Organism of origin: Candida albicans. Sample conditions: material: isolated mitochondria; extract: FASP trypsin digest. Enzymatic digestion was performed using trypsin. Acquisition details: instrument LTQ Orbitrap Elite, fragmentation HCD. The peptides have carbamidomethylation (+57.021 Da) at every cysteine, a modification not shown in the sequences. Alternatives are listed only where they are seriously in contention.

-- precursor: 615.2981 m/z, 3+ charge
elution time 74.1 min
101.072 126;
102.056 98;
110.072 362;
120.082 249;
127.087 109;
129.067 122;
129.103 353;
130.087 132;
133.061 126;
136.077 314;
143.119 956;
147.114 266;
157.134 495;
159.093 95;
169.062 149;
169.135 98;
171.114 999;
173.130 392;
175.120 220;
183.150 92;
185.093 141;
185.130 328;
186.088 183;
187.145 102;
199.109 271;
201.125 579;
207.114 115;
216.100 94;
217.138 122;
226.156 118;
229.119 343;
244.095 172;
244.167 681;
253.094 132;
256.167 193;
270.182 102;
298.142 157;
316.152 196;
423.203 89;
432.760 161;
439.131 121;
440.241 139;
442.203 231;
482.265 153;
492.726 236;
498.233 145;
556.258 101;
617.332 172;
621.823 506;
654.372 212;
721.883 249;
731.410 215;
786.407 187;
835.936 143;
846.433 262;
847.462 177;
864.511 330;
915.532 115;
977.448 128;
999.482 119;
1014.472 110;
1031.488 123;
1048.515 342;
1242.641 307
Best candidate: GQDQCYDLPLTIHQR - 0.90
Elemental formula: C78H122N24O26S
Monoisotopic mass: 1842.8683 Da
Intensity explained: 15%
Bond coverage: 5 of 14
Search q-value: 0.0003
Protein: Uncharacterized protein (CAALFM_C204730WA, A0A1D8PH86)
Organism: Candida albicans
Neutral mass: 1842.872 Da
Fragment matches:
  175.120 y1+
  440.241 y3+
  654.372 y5+
  864.511 y7+
  432.760 y7++
  186.088 b2+
  169.062 b2-NH3+
  101.072 Q immonium
  110.072 H immonium
  136.077 Y immonium